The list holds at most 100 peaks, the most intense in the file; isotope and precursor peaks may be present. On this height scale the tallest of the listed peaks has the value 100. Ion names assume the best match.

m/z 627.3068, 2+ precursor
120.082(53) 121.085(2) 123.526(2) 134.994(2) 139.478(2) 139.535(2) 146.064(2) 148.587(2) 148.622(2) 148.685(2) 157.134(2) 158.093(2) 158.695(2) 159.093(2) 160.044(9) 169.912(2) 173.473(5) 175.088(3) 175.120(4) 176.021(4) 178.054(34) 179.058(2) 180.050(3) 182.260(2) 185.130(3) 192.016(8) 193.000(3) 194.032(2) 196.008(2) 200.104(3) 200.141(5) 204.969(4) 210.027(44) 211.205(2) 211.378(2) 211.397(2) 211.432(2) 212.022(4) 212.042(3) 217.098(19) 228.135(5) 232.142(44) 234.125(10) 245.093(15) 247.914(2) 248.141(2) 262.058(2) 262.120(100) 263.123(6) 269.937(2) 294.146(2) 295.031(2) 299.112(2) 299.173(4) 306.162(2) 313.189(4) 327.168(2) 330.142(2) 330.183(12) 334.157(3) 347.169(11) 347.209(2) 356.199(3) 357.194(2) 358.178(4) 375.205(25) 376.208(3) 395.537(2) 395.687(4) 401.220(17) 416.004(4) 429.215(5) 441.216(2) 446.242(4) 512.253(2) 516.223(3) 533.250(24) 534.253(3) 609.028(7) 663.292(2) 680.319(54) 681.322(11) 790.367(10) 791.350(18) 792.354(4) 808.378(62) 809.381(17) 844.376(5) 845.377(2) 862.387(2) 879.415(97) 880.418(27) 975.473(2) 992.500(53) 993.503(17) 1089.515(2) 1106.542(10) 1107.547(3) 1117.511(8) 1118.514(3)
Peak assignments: b2+ (262.120); y7+ (879.415); y6+ (808.378); y5+ (680.319); y8+ (992.500); F immonium (120.082); y2+ (232.142); y7+ isotope (880.418); b3+ (375.205); y4+ (533.250); y6-NH3+ (791.350); y8+ isotope (993.503); y6+ isotope (809.381); b2-NH3+ (245.093); y3+ (347.169); y5+ isotope (681.322); y6-H2O+ (790.367); y9+ (1106.542); a2+ (234.125); b2+ isotope (263.123); int. NL-CO (200.141); b4-NH3+ (429.215); int. NL (228.135); y6-NH3+ isotope (792.354); y6-H2O++ (395.687); b3-NH3+ (358.178); int. LAQ (313.189); int. NLA (299.173); b4+ (446.242); y1+ (175.120); y4+ isotope (534.253); y9+ isotope (1107.547); y4-NH3+ (516.223); int. AQ (200.104); int. FW (334.157); int. LA (185.130); b3+ isotope (376.208); W immonium (159.093); b3-H2O+ (357.194); y3-NH3+ (330.142); y9-NH3+ (1089.515); y5-NH3+ (663.292); int. FW-CO (306.162); y7-NH3+ (862.387); F immonium isotope (121.085); int. LA-CO (157.134); y8-NH3+ (975.473); a3+ (347.209); y1-NH3+ (158.093)
Call: FNLAQFWDGR (0.99)
Modifications: none; Chemical formula: C59H80N16O15; Mass error: +0.1 ppm; Explained intensity: 74%; Bond coverage: 9 of 9; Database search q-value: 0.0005

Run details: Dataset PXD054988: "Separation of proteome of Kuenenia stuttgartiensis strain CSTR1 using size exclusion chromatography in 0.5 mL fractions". Organism(s): Candidatus Kuenenia stuttgartensis. French press lysis, SEC (Superdex 200, 100 mM ammonium bicarbonate), GAPDH internal standard, DTT/IAA, trypsin digestion, C18 desalting, nano-LC-MS/MS on Orbitrap Fusion, 60 min gradient. The sample: run type: fraction series; strain: CSTR1; material: cell extract; extract: size exclusion fraction F17 (0.5 mL); fraction: F17. Peptides were produced with trypsin as the protease. The instrument in this experiment was Orbitrap Fusion; ions were fragmented by HCD.